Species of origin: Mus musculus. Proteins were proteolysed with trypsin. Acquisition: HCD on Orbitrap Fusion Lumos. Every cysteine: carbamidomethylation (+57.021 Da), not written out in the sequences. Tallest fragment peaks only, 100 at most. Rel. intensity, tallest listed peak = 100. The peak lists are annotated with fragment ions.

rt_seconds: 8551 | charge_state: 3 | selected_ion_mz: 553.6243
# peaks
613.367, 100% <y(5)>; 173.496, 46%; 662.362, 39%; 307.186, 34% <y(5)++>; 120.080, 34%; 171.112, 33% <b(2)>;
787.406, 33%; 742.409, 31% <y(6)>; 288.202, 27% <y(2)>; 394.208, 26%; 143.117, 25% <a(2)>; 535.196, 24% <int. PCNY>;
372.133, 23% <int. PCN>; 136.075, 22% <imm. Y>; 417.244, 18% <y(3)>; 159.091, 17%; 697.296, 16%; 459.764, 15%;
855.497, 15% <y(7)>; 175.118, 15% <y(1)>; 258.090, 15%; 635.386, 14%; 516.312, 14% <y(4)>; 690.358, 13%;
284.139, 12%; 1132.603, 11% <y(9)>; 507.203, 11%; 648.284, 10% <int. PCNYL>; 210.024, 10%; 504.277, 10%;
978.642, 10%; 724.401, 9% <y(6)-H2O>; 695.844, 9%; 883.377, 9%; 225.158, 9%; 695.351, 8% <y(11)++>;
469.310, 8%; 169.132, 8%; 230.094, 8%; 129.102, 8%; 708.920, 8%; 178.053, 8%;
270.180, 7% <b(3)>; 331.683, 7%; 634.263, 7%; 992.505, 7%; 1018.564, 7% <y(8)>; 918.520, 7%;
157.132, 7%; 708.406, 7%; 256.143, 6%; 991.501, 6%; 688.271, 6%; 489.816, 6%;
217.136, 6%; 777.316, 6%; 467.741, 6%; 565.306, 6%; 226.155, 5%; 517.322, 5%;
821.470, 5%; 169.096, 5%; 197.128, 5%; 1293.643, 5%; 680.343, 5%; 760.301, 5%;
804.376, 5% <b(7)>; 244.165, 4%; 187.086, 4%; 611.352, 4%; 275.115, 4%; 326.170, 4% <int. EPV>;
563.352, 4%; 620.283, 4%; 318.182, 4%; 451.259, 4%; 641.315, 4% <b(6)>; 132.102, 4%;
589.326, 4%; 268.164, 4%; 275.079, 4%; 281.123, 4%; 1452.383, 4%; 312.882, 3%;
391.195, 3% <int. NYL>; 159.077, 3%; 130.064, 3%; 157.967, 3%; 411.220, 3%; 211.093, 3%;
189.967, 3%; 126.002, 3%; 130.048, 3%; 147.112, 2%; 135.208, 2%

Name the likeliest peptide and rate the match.
GLVPCNYLEPVELR
Certainty: 99%

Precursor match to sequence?
Calculation gives m/z 553.6239, hence an error of +0.8 ppm.

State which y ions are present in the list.
y1, y2, y3, y4, y5, y6, y7, y8, y9 and y11.

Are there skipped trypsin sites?
No.

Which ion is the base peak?
Ion: y(5). m/z: 613.367. Corresponds to the last 5 residues (PVELR), charge 1+.